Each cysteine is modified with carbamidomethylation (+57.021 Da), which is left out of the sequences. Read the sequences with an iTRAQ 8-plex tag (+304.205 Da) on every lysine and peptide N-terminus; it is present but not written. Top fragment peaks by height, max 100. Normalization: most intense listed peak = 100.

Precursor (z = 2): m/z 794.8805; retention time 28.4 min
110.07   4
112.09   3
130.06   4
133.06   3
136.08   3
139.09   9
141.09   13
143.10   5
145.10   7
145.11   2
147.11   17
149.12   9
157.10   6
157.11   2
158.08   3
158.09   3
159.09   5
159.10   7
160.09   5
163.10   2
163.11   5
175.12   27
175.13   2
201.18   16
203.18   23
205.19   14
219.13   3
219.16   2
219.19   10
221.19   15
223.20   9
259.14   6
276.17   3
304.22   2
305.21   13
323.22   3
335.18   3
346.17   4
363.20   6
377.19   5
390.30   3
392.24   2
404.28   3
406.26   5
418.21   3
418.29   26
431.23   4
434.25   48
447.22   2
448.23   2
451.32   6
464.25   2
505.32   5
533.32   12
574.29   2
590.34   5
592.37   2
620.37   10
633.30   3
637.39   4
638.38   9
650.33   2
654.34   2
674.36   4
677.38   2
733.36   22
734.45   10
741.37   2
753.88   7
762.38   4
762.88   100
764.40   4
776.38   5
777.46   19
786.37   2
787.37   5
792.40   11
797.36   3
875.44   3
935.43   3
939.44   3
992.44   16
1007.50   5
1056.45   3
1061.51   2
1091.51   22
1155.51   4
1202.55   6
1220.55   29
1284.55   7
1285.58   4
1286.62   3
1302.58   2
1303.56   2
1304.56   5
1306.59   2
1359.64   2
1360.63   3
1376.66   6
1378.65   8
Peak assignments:
- 175.12: y(1)
- 276.17: y(2)
- 363.20: y(3)
- 464.25: y(4)
- 650.33: y(5)
- 797.36: y(6)
- 1056.45: y(9)
- 1155.51: y(10)
- 434.25: b(1)
- 533.32: b(2)
- 590.34: b(3)
- 677.38: b(4)
- 792.40: b(5)
- 939.44: b(6)
- 157.11: y(1)-H2O
- 158.09: y(1)-NH3
- 259.14: y(2)-NH3
- 346.17: y(3)-NH3
- 447.22: y(4)-NH3
- 633.30: y(5)-NH3
- 733.36: y(6)-CH4SO
- 935.43: y(8)-CH4SO
- 992.44: y(9)-CH4SO
- 1091.51: y(10)-CH4SO
- 875.44: b(6)-CH4SO
- 406.26: a(1)
- 505.32: a(2)
- 762.88: p-CH4SO^2+
- 786.37: p-NH3^2+
- 112.09: imm(R-NH3)
- 159.09: imm(W)
Peptide candidates:
1) EVGSDM(ox)WTSTR - high, 99%
Modified residues: oxidation on M6 | Formula: C59[13C]7H105N18[15N]O24S | Monoisotopic mass: 1587.7506 Da | Explained intensity: 43% | Protein: Apple domain-containing protein (C7M84_019268, A0A423SF89) | Position in protein: 317-327 | Neutral mass: 1587.746 Da | Stretches of unproven order: none

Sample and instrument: The sample comes from Penaeus vannamei. Sample conditions: material: hepatopancreas; treatment: white spot syndrome virus infection; time: 12 h post infection. Digestion enzyme: trypsin. Acquisition was done on Q Exactive HF.